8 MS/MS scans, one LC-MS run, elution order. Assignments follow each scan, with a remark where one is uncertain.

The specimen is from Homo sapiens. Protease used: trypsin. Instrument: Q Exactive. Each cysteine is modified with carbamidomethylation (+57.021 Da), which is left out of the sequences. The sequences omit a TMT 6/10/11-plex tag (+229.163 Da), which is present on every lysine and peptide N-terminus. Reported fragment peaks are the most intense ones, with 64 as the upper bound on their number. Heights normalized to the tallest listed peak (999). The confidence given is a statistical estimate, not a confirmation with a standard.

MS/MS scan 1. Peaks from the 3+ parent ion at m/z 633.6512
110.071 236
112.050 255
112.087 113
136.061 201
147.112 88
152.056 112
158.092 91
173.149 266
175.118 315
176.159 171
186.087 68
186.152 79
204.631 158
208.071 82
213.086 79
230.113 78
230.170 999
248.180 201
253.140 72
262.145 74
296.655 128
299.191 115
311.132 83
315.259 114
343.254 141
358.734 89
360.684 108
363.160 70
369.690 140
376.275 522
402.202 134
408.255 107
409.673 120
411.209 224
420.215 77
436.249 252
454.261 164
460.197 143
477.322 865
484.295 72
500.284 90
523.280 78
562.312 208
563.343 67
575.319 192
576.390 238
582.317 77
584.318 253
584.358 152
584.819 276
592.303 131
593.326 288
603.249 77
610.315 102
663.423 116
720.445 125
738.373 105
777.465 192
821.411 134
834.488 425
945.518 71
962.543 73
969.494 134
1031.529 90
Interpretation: S[+79.9663]HSSQTQGGGSVTK
Confidence: fairly confident, 85%
Close rivals: SHS[+79.9663]SQTQGGGSVTK (doubtful, 10%)
Mods: phosphorylation on S1
Chemical formula: C69[13C]8H130N21[15N]2O30P
Precursor mass error: +0.9 ppm
From protein: Prelamin-A/C (LMNA, P02545)
Residues the ladder does not order: S1-S3, S4-T6
Labelled peaks under the best match:
110.071 236 Imm-H
112.050 255 ?
112.087 113 ?
136.061 201 ?
147.112 88 ?
152.056 112 ?
158.092 91 ?
173.149 266 ?
175.118 315 ?
176.159 171 ?
186.087 68 ?
186.152 79 ?
204.631 158 ?
208.071 82 ?
213.086 79 ?
230.113 78 ?
230.170 999 intact tag
248.180 201 ?
253.140 72 ?
262.145 74 b_3-H3PO4++
296.655 128 ?
299.191 115 ?
311.132 83 b_3++
315.259 114 ?
343.254 141 ?
358.734 89 ?
360.684 108 ?
363.160 70 ?
369.690 140 b_5-H3PO4++
376.275 522 y_1
402.202 134 ?
408.255 107 ?
409.673 120 b_5-H2O++
411.209 224 ?
420.215 77 b_6-H3PO4++
436.249 252 b_2-H3PO4
454.261 164 ?
460.197 143 b_6-H2O++
477.322 865 y_2
484.295 72 ?
500.284 90 ?
523.280 78 b_3-H3PO4
562.312 208 ?
563.343 67 ?
575.319 192 ?
576.390 238 y_3
582.317 77 ?
584.318 253 ?
584.358 152 ?
584.819 276 ?
592.303 131 ?
593.326 288 ?
603.249 77 b_3-H2O
610.315 102 b_4-H3PO4
663.423 116 y_4
720.445 125 y_5
738.373 105 b_5-H3PO4
777.465 192 y_6
821.411 134 ?
834.488 425 y_7
945.518 71 y_8-NH3
962.543 73 y_8
969.494 134 ?
1031.529 90 ?

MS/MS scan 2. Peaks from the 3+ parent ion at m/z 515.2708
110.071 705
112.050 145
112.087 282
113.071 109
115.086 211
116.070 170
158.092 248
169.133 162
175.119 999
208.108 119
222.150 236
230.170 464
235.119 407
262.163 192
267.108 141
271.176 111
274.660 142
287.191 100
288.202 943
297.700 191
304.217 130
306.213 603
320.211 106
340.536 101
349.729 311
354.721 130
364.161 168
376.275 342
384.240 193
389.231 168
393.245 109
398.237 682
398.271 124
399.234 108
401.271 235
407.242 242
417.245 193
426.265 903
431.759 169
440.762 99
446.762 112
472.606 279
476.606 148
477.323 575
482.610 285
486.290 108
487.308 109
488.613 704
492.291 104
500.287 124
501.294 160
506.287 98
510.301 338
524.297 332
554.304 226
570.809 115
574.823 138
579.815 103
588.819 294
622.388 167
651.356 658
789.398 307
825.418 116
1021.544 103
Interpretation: GRPVS[+79.9663]SPHELR
Confidence: tentative, 50%
Close rivals: GRPVSS[+79.9663]PHELR (tentative, 45%)
From protein: Protein SPT2 homolog (SPTY2D1, Q68D10)
Labelled peaks under the best match:
110.071 705 Imm-H
112.050 145 ?
112.087 282 Imm-R-NH3
113.071 109 ?
115.086 211 ?
116.070 170 ?
158.092 248 y_1-NH3
169.133 162 ?
175.119 999 y_1
208.108 119 ?
222.150 236 b_2++
230.170 464 intact tag
235.119 407 int PH
262.163 192 b_3-NH3++
267.108 141 int HE
271.176 111 y_2-NH3
274.660 142 ?
287.191 100 b_1
288.202 943 y_2
297.700 191 ?
304.217 130 ?
306.213 603 ?
320.211 106 b_4++
340.536 101 ?
349.729 311 ?
354.721 130 b_5-H3PO4++
364.161 168 int PHE
376.275 342 ?
384.240 193 ?
389.231 168 ?
393.245 109 ?
398.237 682 b_6-H3PO4++
398.271 124 ?
399.234 108 y_3-H2O
401.271 235 ?
407.242 242 ?
417.245 193 y_3
426.265 903 b_2-NH3
431.759 169 ?
440.762 99 ?
446.762 112 b_7-H3PO4++
472.606 279 ?
476.606 148 ?
477.323 575 ?
482.610 285 precursor-H3PO4+++
486.290 108 ?
487.308 109 ?
488.613 704 ?
492.291 104 ?
500.287 124 ?
501.294 160 ?
506.287 98 ?
510.301 338 ?
524.297 332 ?
554.304 226 y_4
570.809 115 ?
574.823 138 ?
579.815 103 b_9-H3PO4++
588.819 294 ?
622.388 167 b_4-NH3
651.356 658 y_5
789.398 307 ?
825.418 116 ?
1021.544 103 ?

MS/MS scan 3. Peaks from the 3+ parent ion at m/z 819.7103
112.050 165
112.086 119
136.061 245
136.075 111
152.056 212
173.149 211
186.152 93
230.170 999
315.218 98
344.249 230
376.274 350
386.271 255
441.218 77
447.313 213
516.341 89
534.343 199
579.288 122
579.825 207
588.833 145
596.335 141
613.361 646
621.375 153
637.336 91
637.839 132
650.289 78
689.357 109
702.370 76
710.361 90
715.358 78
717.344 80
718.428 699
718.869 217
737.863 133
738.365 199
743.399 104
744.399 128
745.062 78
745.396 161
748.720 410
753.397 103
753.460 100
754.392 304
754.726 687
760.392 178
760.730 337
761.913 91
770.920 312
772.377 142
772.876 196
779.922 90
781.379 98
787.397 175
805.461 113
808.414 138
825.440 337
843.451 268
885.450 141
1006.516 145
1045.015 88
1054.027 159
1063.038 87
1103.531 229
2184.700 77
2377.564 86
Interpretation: RSASPDYNRT[+79.9663]NS[+79.9663]PSSAK via the M+1 peak
Confidence: doubtful, 30%
Close rivals: RSAS[+79.9663]PDY[+79.9663]N[+0.9840]RTNSPSSAK (doubtful, 25%); RSAS[+79.9663]PDY[+79.9663]NRTNSPSSAK via the M+1 peak (doubtful, 10%); RSAS[+79.9663]PDY[+79.9663]NRTN[+0.9840]SPSSAK (doubtful, 10%)
Labelled peaks under the best match:
112.050 165 ?
112.086 119 Imm-R-NH3
136.061 245 ?
136.075 111 Imm-Y
152.056 212 ?
173.149 211 ?
186.152 93 ?
230.170 999 intact tag
315.218 98 ?
344.249 230 ?
376.274 350 y_1
386.271 255 b_1
441.218 77 ?
447.313 213 y_2
516.341 89 a_3
534.343 199 y_3
579.288 122 ?
579.825 207 ?
588.833 145 ?
596.335 141 ?
613.361 646 b_4-H2O
621.375 153 y_4
637.336 91 ?
637.839 132 ?
650.289 78 ?
689.357 109 ?
702.370 76 ?
710.361 90 ?
715.358 78 ?
717.344 80 ?
718.428 699 y_5
718.869 217 ?
737.863 133 ?
738.365 199 ?
743.399 104 ?
744.399 128 ?
745.062 78 ?
745.396 161 ?
748.720 410 ?
753.397 103 ?
753.460 100 ?
754.392 304 ?
754.726 687 ?
760.392 178 ?
760.730 337 ?
761.913 91 ?
770.920 312 ?
772.377 142 ?
772.876 196 ?
779.922 90 ?
781.379 98 ?
787.397 175 ?
805.461 113 ?
808.414 138 ?
825.440 337 b_6-H2O
843.451 268 b_6
885.450 141 ?
1006.516 145 b_7
1045.015 88 ?
1054.027 159 ?
1063.038 87 ?
1103.531 229 b_8-NH3
2184.700 77 ?
2377.564 86 ?

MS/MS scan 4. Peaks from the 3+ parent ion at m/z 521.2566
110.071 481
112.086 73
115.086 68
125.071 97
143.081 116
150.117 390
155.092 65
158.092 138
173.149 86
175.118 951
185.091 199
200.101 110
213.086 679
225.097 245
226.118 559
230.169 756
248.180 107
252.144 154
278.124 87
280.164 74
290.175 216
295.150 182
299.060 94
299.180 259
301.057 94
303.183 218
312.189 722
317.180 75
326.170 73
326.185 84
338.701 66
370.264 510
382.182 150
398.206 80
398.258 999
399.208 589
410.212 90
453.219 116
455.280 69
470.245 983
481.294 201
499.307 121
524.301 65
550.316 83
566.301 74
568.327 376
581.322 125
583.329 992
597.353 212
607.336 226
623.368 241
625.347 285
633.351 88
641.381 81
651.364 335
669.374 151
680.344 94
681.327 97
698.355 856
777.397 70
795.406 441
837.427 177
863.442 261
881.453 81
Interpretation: PATST[+79.9663]PDLASHR
Confidence: tentative, 50%
Close rivals: PATS[+79.9663]TPDLASHR (tentative, 45%)
From protein: Tyrosine-protein phosphatase non-receptor type 14 (PTPN14, Q15678)
Labelled peaks under the best match:
110.071 481 Imm-H
112.086 73 Imm-R-NH3
115.086 68 ?
125.071 97 ?
143.081 116 ?
150.117 390 ?
155.092 65 ?
158.092 138 y_1-NH3
173.149 86 ?
175.118 951 y_1
185.091 199 int PD-CO
200.101 110 ?
213.086 679 int PD
225.097 245 int SH
226.118 559 ?
230.169 756 intact tag
248.180 107 ?
252.144 154 ?
278.124 87 ?
280.164 74 ?
290.175 216 ?
295.150 182 y_2-NH3
299.060 94 ?
299.180 259 ?
301.057 94 ?
303.183 218 ?
312.189 722 ?
317.180 75 ?
326.170 73 int PDL
326.185 84 ?
338.701 66 ?
370.264 510 a_2
382.182 150 y_3-NH3
398.206 80 y_7++
398.258 999 b_2
399.208 589 y_3
410.212 90 ?
453.219 116 y_4-NH3
455.280 69 ?
470.245 983 y_4
481.294 201 b_3-H2O
499.307 121 b_3
524.301 65 ?
550.316 83 ?
566.301 74 y_5-NH3
568.327 376 b_4-H2O
581.322 125 ?
583.329 992 y_5
597.353 212 ?
607.336 226 ?
623.368 241 ?
625.347 285 ?
633.351 88 ?
641.381 81 ?
651.364 335 ?
669.374 151 b_5-H3PO4
680.344 94 y_6-H2O
681.327 97 y_6-NH3
698.355 856 y_6
777.397 70 y_7-H2O
795.406 441 y_7
837.427 177 ?
863.442 261 ?
881.453 81 b_7-H3PO4

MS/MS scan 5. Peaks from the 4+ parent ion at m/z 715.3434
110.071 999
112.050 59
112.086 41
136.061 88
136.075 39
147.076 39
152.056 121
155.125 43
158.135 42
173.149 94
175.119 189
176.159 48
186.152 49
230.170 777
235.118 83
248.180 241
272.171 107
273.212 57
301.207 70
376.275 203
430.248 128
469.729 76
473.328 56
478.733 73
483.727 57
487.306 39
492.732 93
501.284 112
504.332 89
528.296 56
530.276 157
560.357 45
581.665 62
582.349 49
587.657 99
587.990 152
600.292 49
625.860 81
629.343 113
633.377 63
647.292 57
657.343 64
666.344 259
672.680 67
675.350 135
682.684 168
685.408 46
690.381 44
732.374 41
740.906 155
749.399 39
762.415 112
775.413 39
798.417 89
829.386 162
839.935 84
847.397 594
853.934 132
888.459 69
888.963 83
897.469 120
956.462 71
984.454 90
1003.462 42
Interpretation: AEASSGDHPT[+79.9663]DTEMKEEQK via the M+1 peak
Confidence: confident, 98%
Mods: phosphorylation on T10
Chemical formula: C107[13C]12H193N27[15N]3O46PS
From protein: Peptidyl-prolyl cis-trans isomerase FKBP4 (FKBP4, Q02790)
Residues the ladder does not order: P9-T10, M14-K15
Labelled peaks:
110.071 999 Imm-H
112.050 59 ?
112.086 41 ?
136.061 88 ?
136.075 39 ?
147.076 39 ?
152.056 121 ?
155.125 43 ?
158.135 42 ?
173.149 94 ?
175.119 189 ?
176.159 48 ?
186.152 49 ?
230.170 777 intact tag
235.118 83 int HP
248.180 241 ?
272.171 107 ?
273.212 57 a_1
301.207 70 b_1
376.275 203 y_1
430.248 128 b_2
469.729 76 ?
473.328 56 ?
478.733 73 ?
483.727 57 b_8-H2O++
487.306 39 y_2-NH3
492.732 93 b_8++
501.284 112 b_3
504.332 89 y_2
528.296 56 ?
530.276 157 ?
560.357 45 ?
581.665 62 ?
582.349 49 ?
587.657 99 ?
587.990 152 ?
600.292 49 ?
625.860 81 y_6++
629.343 113 ?
633.377 63 y_3
647.292 57 ?
657.343 64 b_5-H2O
666.344 259 ?
672.680 67 ?
675.350 135 b_5
682.684 168 ?
685.408 46 ?
690.381 44 y_7++
732.374 41 b_6
740.906 155 y_8++
749.399 39 ?
762.415 112 y_4
775.413 39 ?
798.417 89 y_9++
829.386 162 b_7-H2O
839.935 84 y_10-H3PO4++
847.397 594 b_7
853.934 132 ?
888.459 69 y_11-H3PO4++
888.963 83 y_11-H3PO4++ iso1
897.469 120 ?
956.462 71 a_8
984.454 90 b_8
1003.462 42 ?

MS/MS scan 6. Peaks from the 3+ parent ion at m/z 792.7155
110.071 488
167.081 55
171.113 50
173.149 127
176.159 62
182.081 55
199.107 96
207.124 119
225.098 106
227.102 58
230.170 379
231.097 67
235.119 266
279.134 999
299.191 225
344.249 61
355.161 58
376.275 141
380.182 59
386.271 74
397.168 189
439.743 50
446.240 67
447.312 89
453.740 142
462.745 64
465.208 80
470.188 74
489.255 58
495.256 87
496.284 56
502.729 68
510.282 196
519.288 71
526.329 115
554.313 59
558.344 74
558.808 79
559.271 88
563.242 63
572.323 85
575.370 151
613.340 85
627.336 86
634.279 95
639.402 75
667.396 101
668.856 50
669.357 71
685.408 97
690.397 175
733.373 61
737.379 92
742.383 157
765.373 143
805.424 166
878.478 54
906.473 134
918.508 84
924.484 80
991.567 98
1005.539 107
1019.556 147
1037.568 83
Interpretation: RAS[+79.9663]HNELPHTELSSQTPY
Confidence: tentative, 60%
Labelled peaks:
110.071 488 Imm-H
167.081 55 ?
171.113 50 ?
173.149 127 ?
176.159 62 ?
182.081 55 y_1
199.107 96 ?
207.124 119 ?
225.098 106 ?
227.102 58 ?
230.170 379 intact tag
231.097 67 ?
235.119 266 ?
279.134 999 y_2
299.191 225 ?
344.249 61 ?
355.161 58 ?
376.275 141 ?
380.182 59 y_3
386.271 74 b_1
397.168 189 ?
439.743 50 ?
446.240 67 ?
447.312 89 ?
453.740 142 b_6-H3PO4++
462.745 64 ?
465.208 80 int PHTE
470.188 74 ?
489.255 58 ?
495.256 87 ?
496.284 56 ?
502.729 68 b_6++
510.282 196 b_7-H3PO4++
519.288 71 ?
526.329 115 b_3-H3PO4
554.313 59 ?
558.344 74 ?
558.808 79 b_8-H3PO4++
559.271 88 b_7++
563.242 63 ?
572.323 85 ?
575.370 151 ?
613.340 85 ?
627.336 86 b_9-H3PO4++
634.279 95 ?
639.402 75 ?
667.396 101 ?
668.856 50 ?
669.357 71 ?
685.408 97 ?
690.397 175 ?
733.373 61 ?
737.379 92 ?
742.383 157 b_11-H3PO4++
765.373 143 ?
805.424 166 ?
878.478 54 ?
906.473 134 b_6-H3PO4
918.508 84 ?
924.484 80 ?
991.567 98 ?
1005.539 107 ?
1019.556 147 b_7-H3PO4
1037.568 83 ?

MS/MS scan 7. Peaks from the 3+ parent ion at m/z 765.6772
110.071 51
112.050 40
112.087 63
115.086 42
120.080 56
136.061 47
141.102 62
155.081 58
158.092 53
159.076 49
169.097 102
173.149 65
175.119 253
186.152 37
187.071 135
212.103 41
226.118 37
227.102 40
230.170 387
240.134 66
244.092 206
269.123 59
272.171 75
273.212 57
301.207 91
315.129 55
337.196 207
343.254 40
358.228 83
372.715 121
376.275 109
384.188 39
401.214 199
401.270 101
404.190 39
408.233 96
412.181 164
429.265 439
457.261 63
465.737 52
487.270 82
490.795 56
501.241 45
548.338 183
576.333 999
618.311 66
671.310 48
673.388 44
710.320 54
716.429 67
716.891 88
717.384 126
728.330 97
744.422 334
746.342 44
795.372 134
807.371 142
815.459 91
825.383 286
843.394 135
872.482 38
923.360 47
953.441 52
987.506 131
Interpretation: AGAFPAAGDAGEGAPGGGSS[+79.9663]PER
Confidence: leaning, 80%
Close rivals: AGAFPAAGDAGEGAPGGGS[+79.9663]SPER (doubtful, 20%)
From protein: Proline and serine-rich protein 2 (PROSER2, Q86WR7)
Labelled peaks under the best match:
110.071 51 ?
112.050 40 ?
112.087 63 Imm-R-NH3
115.086 42 ?
120.080 56 Imm-F
136.061 47 ?
141.102 62 int PA-CO
155.081 58 int PG
158.092 53 y_1-NH3
159.076 49 int DA-CO
169.097 102 int PA
173.149 65 ?
175.119 253 y_1
186.152 37 ?
187.071 135 int DA
212.103 41 int PGG
226.118 37 int GAP
227.102 40 int PE
230.170 387 intact tag
240.134 66 int PAA
244.092 206 int AGD
269.123 59 int PGGG
272.171 75 ?
273.212 57 a_1
301.207 91 b_1
315.129 55 int AAGD
337.196 207 ?
343.254 40 ?
358.228 83 b_2
372.715 121 ?
376.275 109 ?
384.188 39 y_3-NH3
401.214 199 y_3
401.270 101 a_3
404.190 39 ?
408.233 96 ?
412.181 164 int PAAGD
429.265 439 b_3
457.261 63 ?
465.737 52 ?
487.270 82 ?
490.795 56 ?
501.241 45 ?
548.338 183 a_4
576.333 999 b_4
618.311 66 ?
671.310 48 y_7-H3PO4
673.388 44 b_5
710.320 54 ?
716.429 67 a_6
716.891 88 ?
717.384 126 ?
728.330 97 y_8-H3PO4
744.422 334 b_6
746.342 44 ?
795.372 134 ?
807.371 142 ?
815.459 91 b_7
825.383 286 y_9-H3PO4
843.394 135 ?
872.482 38 b_8
923.360 47 y_9
953.441 52 y_11-H3PO4
987.506 131 b_9

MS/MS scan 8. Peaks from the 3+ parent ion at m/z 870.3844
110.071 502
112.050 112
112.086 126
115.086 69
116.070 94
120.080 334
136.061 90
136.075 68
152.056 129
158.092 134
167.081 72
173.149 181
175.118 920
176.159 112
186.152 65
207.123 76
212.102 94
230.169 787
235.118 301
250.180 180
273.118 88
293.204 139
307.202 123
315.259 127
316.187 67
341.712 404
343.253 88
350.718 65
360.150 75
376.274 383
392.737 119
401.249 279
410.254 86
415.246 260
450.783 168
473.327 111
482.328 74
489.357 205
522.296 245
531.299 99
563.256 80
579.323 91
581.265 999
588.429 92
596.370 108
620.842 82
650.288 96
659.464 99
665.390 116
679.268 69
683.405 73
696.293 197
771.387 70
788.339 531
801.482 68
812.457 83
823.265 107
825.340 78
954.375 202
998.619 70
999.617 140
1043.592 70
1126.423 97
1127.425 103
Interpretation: IRNSFVNNT[+79.9663]QGDEEN[+0.9840]GFSDR
Confidence: tentative, 60%
Labelled peaks:
110.071 502 ?
112.050 112 ?
112.086 126 Imm-R-NH3
115.086 69 ?
116.070 94 ?
120.080 334 Imm-F
136.061 90 ?
136.075 68 ?
152.056 129 ?
158.092 134 y_1-NH3
167.081 72 ?
173.149 181 ?
175.118 920 y_1
176.159 112 ?
186.152 65 ?
207.123 76 ?
212.102 94 ?
230.169 787 intact tag
235.118 301 ?
250.180 180 b_2++
273.118 88 y_2-NH3
293.204 139 ?
307.202 123 b_3++
315.259 127 a_1
316.187 67 ?
341.712 404 b_4-H2O++
343.253 88 b_1
350.718 65 b_4++
360.150 75 y_3-NH3
376.274 383 ?
392.737 119 ?
401.249 279 ?
410.254 86 ?
415.246 260 b_5-H2O++
450.783 168 ?
473.327 111 ?
482.328 74 b_2-NH3
489.357 205 ?
522.296 245 b_7-NH3++
531.299 99 ?
563.256 80 y_5-H2O
579.323 91 ?
581.265 999 y_5
588.429 92 ?
596.370 108 b_3-NH3
620.842 82 ?
650.288 96 ?
659.464 99 ?
665.390 116 ?
679.268 69 y_6-NH3
683.405 73 b_4-NH3
696.293 197 y_6
771.387 70 ?
788.339 531 ?
801.482 68 ?
812.457 83 ?
823.265 107 ?
825.340 78 y_7
954.375 202 y_8
998.619 70 ?
999.617 140 ?
1043.592 70 ?
1126.423 97 y_10
1127.425 103 y_10 iso1